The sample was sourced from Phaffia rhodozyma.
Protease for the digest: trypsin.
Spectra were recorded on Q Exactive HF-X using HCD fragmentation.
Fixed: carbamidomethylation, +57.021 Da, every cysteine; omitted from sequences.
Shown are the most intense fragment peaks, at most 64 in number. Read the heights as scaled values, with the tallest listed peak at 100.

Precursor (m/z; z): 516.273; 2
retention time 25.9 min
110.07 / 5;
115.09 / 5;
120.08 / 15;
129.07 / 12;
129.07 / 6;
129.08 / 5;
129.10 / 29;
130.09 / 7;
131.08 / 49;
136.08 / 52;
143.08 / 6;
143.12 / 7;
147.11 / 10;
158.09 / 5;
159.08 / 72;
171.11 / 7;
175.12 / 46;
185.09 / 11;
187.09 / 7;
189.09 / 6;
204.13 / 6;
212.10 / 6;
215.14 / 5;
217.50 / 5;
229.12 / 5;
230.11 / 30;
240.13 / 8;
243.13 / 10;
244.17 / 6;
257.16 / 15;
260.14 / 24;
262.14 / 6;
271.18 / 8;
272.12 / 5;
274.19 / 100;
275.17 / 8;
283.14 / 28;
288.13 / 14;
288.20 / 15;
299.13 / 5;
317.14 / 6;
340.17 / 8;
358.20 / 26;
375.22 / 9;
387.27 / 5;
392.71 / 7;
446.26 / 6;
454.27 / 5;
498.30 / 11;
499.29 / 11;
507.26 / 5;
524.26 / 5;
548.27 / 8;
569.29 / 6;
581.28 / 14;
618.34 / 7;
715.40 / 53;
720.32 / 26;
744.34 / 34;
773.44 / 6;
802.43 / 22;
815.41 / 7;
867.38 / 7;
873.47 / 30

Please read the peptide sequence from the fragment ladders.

The precursor at m/z 516.273 with charge 2+ has a neutral mass of 1030.531 Da.

y ladder from the C-terminus, baseline water + proton = 19.018:
y1 147.11: +128.09 = K
y2 262.14: +115.03 = D
y3 375.22: +113.08 = L/I
y4 446.26: +71.04 = A
y6 618.34: +172.08 = possibly A + T (order not shown)
y7 715.40: +97.06 = P
y8 802.43: +87.03 = S
y9 873.47: +71.04 = A
Last y ion to MH+: 158.07 = possibly A + S, or G + T (order not shown)

The b series is read from the N-terminus and starts from a proton (1.007):
b2 159.08: +158.07 = possibly A + S, or G + T (order not shown)
b3 230.11: +71.03 = A
b4 317.14: +87.03 = S

Combined: <gap 158.07>ASP<gap 172.08>ALDK. These steps give only the mass of each gap. Read L as L or I.

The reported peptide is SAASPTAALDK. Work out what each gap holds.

158.07: SA, 158.069 by calculation
172.08: TA, 172.085 by calculation
Peptide mass: 1030.529 Da (calculated).

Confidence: confident
What each peak is: [(147.11, "y1"), (262.14, "y2"), (375.22, "y3"), (446.26, "y4"), (618.34, "y6"), (715.40, "y7"), (358.20, "y7^2+"), (802.43, "y8"), (873.47, "y9"), (159.08, "b2"), (230.11, "b3"), (317.14, "b4"), (129.10, "y1-H2O"), (130.09, "y1-NH3"), (499.29, "y5-H2O"), (392.71, "y8-H2O^2+"), (212.10, "b3-H2O"), (299.13, "b4-H2O"), (131.08, "a2"), (454.27, "internal-PTAAL"), (569.29, "internal-PTAALD")]